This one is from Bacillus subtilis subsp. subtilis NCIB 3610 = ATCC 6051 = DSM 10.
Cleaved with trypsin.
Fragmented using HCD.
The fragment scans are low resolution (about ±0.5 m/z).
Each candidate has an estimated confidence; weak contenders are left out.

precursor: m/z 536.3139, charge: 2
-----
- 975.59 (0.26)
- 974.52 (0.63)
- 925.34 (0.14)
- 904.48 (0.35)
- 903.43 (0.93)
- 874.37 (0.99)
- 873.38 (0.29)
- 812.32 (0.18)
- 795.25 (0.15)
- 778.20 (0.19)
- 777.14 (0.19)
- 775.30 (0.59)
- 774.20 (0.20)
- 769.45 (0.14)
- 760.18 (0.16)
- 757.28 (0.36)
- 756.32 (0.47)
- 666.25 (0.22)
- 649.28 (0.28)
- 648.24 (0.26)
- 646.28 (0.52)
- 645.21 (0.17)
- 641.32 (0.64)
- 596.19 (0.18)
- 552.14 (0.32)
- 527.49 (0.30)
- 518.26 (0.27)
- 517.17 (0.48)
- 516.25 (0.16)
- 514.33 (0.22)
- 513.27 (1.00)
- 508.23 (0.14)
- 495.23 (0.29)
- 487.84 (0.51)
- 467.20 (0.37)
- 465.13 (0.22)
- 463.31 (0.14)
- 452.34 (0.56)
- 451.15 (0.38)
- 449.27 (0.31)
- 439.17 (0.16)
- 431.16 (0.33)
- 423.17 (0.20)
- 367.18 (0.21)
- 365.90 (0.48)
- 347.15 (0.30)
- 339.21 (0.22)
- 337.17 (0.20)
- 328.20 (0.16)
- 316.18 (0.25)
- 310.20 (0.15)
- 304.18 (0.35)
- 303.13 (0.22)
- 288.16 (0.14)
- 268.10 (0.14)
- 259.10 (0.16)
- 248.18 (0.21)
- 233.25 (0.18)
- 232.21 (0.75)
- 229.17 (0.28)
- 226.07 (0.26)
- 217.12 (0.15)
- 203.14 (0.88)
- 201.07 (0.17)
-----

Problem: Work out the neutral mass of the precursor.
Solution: Using (m/z − 1.00728) × 2, the mass is 1070.613 Da.

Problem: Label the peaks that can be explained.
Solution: 303.13 = y3 +GVK, 513.27 = y5 +PL, 641.32 = y6 +K, 756.32 = y7 +D, 903.43 = y8 +F, 452.34 = y8^2, 974.52 = y9 +A, 487.84 = y9^2, 316.18 = b3 +PAF, 431.16 = b4 +D, 769.45 = b7 +KPL, 925.34 = b9 +GV, 288.16 = a3, 527.49 = prec-H2O^2, 514.33 = y5 13C, 904.48 = y8 13C, 975.59 = y9 13C

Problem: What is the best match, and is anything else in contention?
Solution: PAFDKPLGVK, 0.99

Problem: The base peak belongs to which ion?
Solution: The ion y5 accounts for m/z 513.27: the last 5 residues (PLGVK), charge 1+.

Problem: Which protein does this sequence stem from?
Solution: Pyruvate carboxylase (pyc, Q9KWU4), residues 492 to 501.